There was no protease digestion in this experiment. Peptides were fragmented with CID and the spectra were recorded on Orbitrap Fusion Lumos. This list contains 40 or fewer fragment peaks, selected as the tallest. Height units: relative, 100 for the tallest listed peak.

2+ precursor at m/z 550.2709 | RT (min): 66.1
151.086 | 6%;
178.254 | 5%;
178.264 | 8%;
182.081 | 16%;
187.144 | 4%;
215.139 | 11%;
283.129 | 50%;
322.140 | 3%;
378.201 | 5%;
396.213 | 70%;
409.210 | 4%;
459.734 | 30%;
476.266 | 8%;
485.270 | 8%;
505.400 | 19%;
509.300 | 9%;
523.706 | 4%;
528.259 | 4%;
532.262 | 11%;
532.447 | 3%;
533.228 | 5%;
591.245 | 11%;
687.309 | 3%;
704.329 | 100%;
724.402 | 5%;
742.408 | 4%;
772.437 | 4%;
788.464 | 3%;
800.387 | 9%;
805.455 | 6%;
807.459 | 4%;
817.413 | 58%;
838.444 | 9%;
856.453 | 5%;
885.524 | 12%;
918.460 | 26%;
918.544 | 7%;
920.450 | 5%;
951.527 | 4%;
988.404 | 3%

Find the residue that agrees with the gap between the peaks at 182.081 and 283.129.
A gap of 101.048 fits threonine (T), residue mass 101.048.

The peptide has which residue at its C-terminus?
Y (tyrosine).

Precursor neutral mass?
1098.527 Da; that is (m/z − 1.00728) times 2.

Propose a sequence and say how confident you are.
  M(+15.99)ESNLIITY | 99%

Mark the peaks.
| m/z | ion |
|---|---|
| 182.081 | y1 |
| 283.129 | y2 |
| 396.213 | y3 |
| 509.300 | y4 |
| 591.245 | b5 |
| 704.329 | b6 |
| 817.413 | b7 |
| 918.460 | b8 |
| 378.201 | y3-H2O |
| 687.309 | b6-NH3 |
| 800.387 | b7-NH3 |
| 187.144 | int(IT-CO) |
| 215.139 | int(IT) |